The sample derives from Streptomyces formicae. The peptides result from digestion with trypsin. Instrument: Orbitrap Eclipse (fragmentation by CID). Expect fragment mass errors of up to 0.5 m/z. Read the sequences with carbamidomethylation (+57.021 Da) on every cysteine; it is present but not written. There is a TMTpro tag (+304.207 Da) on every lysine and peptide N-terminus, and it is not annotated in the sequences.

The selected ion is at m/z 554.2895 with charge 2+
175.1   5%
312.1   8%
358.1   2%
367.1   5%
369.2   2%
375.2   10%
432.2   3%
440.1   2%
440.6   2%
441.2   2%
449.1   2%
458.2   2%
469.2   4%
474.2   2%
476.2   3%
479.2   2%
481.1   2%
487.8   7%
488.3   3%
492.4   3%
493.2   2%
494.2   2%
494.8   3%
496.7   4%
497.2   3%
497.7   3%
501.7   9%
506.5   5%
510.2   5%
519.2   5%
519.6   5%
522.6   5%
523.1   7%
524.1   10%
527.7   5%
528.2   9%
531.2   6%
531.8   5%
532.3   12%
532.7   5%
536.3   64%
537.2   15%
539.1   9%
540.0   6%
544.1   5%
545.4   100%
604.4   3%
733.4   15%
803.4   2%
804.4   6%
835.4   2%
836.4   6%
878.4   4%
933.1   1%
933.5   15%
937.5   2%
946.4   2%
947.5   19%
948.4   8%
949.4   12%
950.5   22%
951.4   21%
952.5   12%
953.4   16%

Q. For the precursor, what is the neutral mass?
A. Result 1106.564 Da; calc: (m/z − 1.00728) × 2.

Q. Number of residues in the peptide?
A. Length: 8 residues.

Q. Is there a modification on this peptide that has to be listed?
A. Modifications to report: none.

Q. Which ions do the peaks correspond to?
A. 175.1 y1+; 375.2 y3+; 476.2 b3+; 604.4 b4+; 733.4 b5+; 804.4 b6+; 933.5 b7+; 545.4 parent-H2O++

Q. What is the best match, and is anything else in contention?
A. GGGQEAER
Posterior probability: 99%

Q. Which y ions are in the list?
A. y1 and y3.

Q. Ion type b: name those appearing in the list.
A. b3, b4, b5, b6 and b7.